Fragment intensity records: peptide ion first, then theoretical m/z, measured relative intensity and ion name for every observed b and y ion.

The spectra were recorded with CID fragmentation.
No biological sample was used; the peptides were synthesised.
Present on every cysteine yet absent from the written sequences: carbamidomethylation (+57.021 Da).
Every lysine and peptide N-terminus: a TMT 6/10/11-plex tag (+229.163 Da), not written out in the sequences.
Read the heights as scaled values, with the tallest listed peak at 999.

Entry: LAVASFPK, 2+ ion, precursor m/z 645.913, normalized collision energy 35
343.254	320	b1
376.276	140	y1
414.291	470	b2
473.328	999	y2
474.789	260	y7(2+)
513.360	559	b3
584.397	400	b4
620.397	200	y3
671.429	260	b5
707.429	360	y4
778.466	599	y5
818.497	280	b6
877.534	300	y6
915.550	20	b7
948.572	390	y7

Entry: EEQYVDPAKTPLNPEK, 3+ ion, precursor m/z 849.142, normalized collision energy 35
359.213	20	b1
376.276	50	y1
488.255	30	b2
505.318	10	y2
602.371	130	y3
616.314	40	b3
692.932	40	y8(2+)
716.414	50	y4
759.914	60	b9(2+)
776.977	999	y10(2+)
779.377	70	b4
810.438	110	b10(2+)
829.498	10	y5
834.490	40	y11(2+)
878.446	50	b5
884.024	10	y12(2+)
915.506	40	b12(2+)
926.551	160	y6
965.556	20	y13(2+)
972.528	120	b13(2+)
993.473	769	b6
1021.054	10	b14(2+)
1027.599	50	y7
1029.585	20	y14(2+)
1085.575	40	b15(2+)
1094.107	20	y15(2+)

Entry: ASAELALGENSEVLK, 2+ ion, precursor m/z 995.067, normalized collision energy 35
301.207	40	b1
376.276	230	y1
388.239	70	b2
459.276	100	b3
489.360	230	y2
588.428	689	y3
701.403	480	b5
717.471	60	y4
772.440	869	b6
804.503	150	y5
885.524	679	b7
918.546	300	y6
942.546	180	b8
1047.588	190	y7
1071.588	260	b9
1104.610	999	y8
1185.631	110	b10
1217.694	519	y9
1272.663	60	b11
1288.731	509	y10
1401.706	500	b12
1500.774	240	b13
1530.858	110	y12
1601.895	70	y13
1613.858	280	b14
1688.927	110	y14

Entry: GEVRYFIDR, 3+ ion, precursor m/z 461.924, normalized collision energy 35
175.119	160	y1
287.192	20	b1
336.206	60	b4(2+)
403.230	60	y3
416.234	539	b2
417.737	50	b5(2+)
435.235	40	y6(2+)
484.769	809	y7(2+)
491.271	10	b6(2+)
515.303	70	b3
547.813	110	b7(2+)
549.291	60	y8(2+)
550.298	50	y4
605.327	999	b8(2+)
713.362	70	y5

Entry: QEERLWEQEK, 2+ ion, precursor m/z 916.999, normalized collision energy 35
358.229	130	b1
376.276	460	y1
487.271	290	b2
505.318	200	y2
536.293	10	b6(2+)
600.814	140	b7(2+)
609.346	500	y7(2+)
616.314	480	b3
633.377	829	y3
664.843	210	b8(2+)
673.867	839	y8(2+)
729.365	390	b9(2+)
738.388	350	y9(2+)
762.419	250	y4
772.415	340	b4
885.499	230	b5
948.499	310	y5
1061.583	410	y6
1071.578	210	b6
1200.621	999	b7
1217.684	290	y7
1328.680	170	b8
1346.727	300	y8
1457.722	519	b9
1475.769	370	y9

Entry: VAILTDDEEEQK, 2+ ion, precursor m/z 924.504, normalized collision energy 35
329.239	430	b1
376.276	220	y1
400.276	769	b2
503.748	10	y6(2+)
504.334	330	y2
513.360	999	b3
626.444	549	b4
633.377	290	y3
727.492	290	b5
762.419	300	y4
842.518	839	b6
891.462	719	y5
957.545	629	b7
1006.489	899	y6
1086.588	190	b8
1121.516	420	y7
1215.631	240	b9
1222.564	849	y8
1335.648	929	y9
1344.673	300	b10
1448.732	360	y10
1472.732	160	b11
1519.769	599	y11

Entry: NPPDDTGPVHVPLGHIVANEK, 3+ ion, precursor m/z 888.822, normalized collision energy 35
344.213	130	b1
345.703	20	y4(2+)
376.276	60	y1
441.266	10	b2
505.318	40	y2
520.309	40	y7(2+)
548.819	10	y8(2+)
619.361	100	y3
630.315	999	b10(2+)
653.346	480	b4
679.849	629	b11(2+)
690.398	230	y4
703.422	120	y11(2+)
728.375	20	b12(2+)
768.373	290	b5
771.951	50	y12(2+)
784.917	90	b13(2+)
789.467	390	y5
813.428	60	b14(2+)
869.420	30	b6
870.012	50	y14(2+)
898.523	10	y15(2+)
902.551	140	y6
926.442	120	b7
938.499	230	b16(2+)
949.047	300	y16(2+)
988.034	140	b17(2+)
1006.560	210	y17(2+)
1023.494	60	b8
1039.610	110	y7
1064.073	10	y18(2+)
1080.574	20	b19(2+)
1096.631	130	y8
1112.600	30	y19(2+)
1122.563	380	b9
1145.095	50	b20(2+)
1161.126	380	y20(2+)
1209.715	30	y9
1259.622	130	b10
1306.768	919	y10
1358.690	210	b11
1405.836	40	y11

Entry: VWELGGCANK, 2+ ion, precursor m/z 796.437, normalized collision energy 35
329.239	400	b1
376.276	210	y1
490.319	210	y2
515.318	260	b2
561.356	190	y3
632.321	60	y9(2+)
644.361	879	b3
721.386	170	y4
757.445	509	b4
778.408	390	y5
814.466	210	b5
835.429	919	y6
871.488	110	b6
948.513	849	y7
1031.518	120	b7
1077.556	350	y8
1102.555	110	b8
1216.598	200	b9
1263.635	999	y9

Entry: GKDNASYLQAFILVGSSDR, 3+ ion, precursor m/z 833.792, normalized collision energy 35
377.178	20	y3
380.242	410	b3(2+)
437.263	80	b4(2+)
464.210	70	y4
472.782	90	b5(2+)
516.298	240	b6(2+)
521.231	330	y5
596.820	20	y11(2+)
597.830	559	b7(2+)
620.300	310	y6
654.372	480	b8(2+)
718.401	889	b9(2+)
733.384	440	y7
734.893	120	y13(2+)
753.919	999	b10(2+)
759.477	90	b3
813.928	280	y15(2+)
827.454	20	b11(2+)
846.468	290	y8
870.949	30	y16(2+)
873.519	20	b4
883.996	440	b12(2+)
940.538	350	b13(2+)
944.557	30	b5
990.072	140	b14(2+)
993.536	440	y9
1018.583	130	b15(2+)
1031.589	40	b6
1062.099	30	b16(2+)
1064.573	400	y10
1107.092	10	y18(2+)
1163.128	300	b18(2+)
1192.632	270	y11
1194.652	80	b7
1305.716	100	y12
1307.736	90	b8
1435.795	20	b9
1468.779	40	y13
1506.832	20	b10
1555.812	30	y14
1626.849	10	y15
1740.891	110	y16